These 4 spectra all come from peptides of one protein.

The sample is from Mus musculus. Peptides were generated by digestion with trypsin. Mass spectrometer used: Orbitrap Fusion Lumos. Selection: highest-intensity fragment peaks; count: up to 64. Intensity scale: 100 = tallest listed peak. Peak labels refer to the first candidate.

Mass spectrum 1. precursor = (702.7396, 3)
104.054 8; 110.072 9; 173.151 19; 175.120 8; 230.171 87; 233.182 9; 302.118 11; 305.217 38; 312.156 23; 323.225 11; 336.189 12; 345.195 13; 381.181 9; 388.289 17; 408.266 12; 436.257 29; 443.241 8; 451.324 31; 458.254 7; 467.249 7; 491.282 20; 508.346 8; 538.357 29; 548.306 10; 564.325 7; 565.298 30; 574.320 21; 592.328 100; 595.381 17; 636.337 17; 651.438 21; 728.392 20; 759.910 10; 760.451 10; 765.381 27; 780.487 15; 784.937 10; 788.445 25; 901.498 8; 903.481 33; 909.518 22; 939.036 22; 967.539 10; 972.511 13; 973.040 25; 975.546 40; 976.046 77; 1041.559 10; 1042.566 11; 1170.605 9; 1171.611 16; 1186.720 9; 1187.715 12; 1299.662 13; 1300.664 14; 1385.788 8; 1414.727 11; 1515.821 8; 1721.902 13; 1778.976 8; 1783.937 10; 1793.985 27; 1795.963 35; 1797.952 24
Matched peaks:
451.324	y1 +K[TMTpro]
538.357	y2 +S
651.438	y3 +L
780.487	y4 +E
909.518	y5 +E
436.257	b1 +[TMTpro]-M
565.298	b2 +E
636.337	b3 +A
765.381	b4 +E
728.392	b7^2+ +K[TMTpro]EE
784.937	b8^2+ +L
408.266	a1
104.054	Imm-M
305.217	cleaved tag
Candidate sequences:
  [TMTpro]-MEAEK[TMTpro]EELSK[TMTpro], probability 99%

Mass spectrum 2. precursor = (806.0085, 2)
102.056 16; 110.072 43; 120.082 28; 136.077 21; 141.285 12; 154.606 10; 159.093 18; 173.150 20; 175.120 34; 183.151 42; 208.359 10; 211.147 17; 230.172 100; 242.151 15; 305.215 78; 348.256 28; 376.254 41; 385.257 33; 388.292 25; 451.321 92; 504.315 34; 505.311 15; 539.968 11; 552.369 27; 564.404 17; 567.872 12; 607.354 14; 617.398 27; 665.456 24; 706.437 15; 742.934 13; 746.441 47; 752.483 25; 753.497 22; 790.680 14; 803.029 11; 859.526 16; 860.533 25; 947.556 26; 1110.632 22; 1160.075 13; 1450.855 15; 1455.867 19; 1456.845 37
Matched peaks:
451.321	y1 +K[TMTpro]
552.369	y2 +T
665.456	y3 +L
752.483	y4 +S
376.254	b1 +[TMTpro]-A
504.315	b2 +Q
617.398	b3 +L
746.441	b4 +E
859.526	b5 +L
348.256	a1
102.056	Imm-E
305.215	cleaved tag
Candidate sequences:
  [TMTpro]-AQLELSLTK[TMTpro], probability 99%

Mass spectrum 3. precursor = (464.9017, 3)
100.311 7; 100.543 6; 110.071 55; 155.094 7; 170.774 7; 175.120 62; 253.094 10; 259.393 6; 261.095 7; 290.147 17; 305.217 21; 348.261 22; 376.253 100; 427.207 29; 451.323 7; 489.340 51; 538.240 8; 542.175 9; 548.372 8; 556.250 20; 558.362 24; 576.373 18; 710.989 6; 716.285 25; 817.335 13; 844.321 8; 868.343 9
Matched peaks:
175.120	y1 +R
290.147	y2 +D
427.207	y3 +H
556.250	y4 +E
716.285	y5 +C[Carbamidomethyl]
817.335	y6 +T
376.253	b1 +[TMTpro]-A
489.340	b2 +L
576.373	b3 +S
538.240	y4-H2O
558.362	b3-H2O
348.261	a1
548.372	a3
253.094	int HD
110.071	Imm-H
305.217	cleaved tag
Candidate sequences:
  [TMTpro]-ALSTC[Carbamidomethyl]EHDR, probability 99%

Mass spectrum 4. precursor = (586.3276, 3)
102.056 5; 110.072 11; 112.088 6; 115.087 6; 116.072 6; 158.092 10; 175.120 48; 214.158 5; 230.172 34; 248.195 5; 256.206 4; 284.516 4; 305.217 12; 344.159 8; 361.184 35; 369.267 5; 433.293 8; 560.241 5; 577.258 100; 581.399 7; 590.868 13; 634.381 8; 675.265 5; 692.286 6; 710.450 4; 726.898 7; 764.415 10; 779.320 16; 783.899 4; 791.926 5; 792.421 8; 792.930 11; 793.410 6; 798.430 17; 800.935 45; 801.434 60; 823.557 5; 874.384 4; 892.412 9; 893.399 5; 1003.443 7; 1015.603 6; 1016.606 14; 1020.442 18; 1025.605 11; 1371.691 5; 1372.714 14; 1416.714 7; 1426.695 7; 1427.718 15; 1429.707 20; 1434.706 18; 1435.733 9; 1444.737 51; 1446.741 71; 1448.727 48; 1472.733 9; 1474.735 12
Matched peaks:
175.120	y1 +R
361.184	y3 +GE
577.258	y5 +SE
692.286	y6 +D
779.320	y7 +S
892.412	y8 +L
369.267	b1^2+ +[TMTpro]-K[TMTpro]
433.293	b2^2+ +Q
590.868	b5^2+ +LSD
634.381	b6^2+ +S
791.926	b9^2+ +EGE
158.092	y1-NH3
344.159	y3-NH3
560.241	y5-NH3
675.265	y6-NH3
874.384	y8-H2O
1003.443	y9-NH3
102.056	Imm-E
112.088	Imm-R-NH3
305.217	cleaved tag
Candidate sequences:
  [TMTpro]-K[TMTpro]QLSDSEGER, probability 99%

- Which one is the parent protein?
  Rootletin (Crocc, Q8CJ40).